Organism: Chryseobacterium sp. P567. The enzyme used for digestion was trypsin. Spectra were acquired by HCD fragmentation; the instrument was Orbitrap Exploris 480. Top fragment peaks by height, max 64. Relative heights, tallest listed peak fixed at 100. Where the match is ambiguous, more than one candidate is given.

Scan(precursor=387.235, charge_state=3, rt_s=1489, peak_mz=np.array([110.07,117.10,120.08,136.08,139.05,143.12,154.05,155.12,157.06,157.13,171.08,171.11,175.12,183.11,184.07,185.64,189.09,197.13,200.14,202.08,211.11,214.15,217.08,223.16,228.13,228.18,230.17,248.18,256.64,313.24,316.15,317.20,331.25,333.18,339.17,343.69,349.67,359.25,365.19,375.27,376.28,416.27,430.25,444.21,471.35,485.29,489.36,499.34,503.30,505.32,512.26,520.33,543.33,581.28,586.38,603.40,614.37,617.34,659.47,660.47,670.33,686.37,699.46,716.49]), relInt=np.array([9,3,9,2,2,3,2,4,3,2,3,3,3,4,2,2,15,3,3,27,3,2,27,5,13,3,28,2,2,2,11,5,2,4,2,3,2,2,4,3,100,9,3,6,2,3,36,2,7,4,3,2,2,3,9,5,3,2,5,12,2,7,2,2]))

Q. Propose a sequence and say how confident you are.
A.
1) SEVQLNIK(tmt): 0.99

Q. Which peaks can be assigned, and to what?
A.
376.28	y1
489.36	y2
230.17	tag ion
217.08	b2
189.09	a2
228.13	VQ internal
316.15	b3
586.38	y3-NH3
444.21	b4
603.40	y3
200.14	VQ-CO internal
699.46	y4-NH3
359.25	y1-NH3
716.49	y4
471.35	y2-H2O

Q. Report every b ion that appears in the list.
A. b2, b3 and b4.

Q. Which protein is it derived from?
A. Small ribosomal subunit protein uS13 (rpsM, A0A0N0IVD8, Chryseobacterium indologenes), residues 72 to 79 (not unique: other genes encoding it, 1).

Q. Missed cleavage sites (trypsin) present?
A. No missed sites.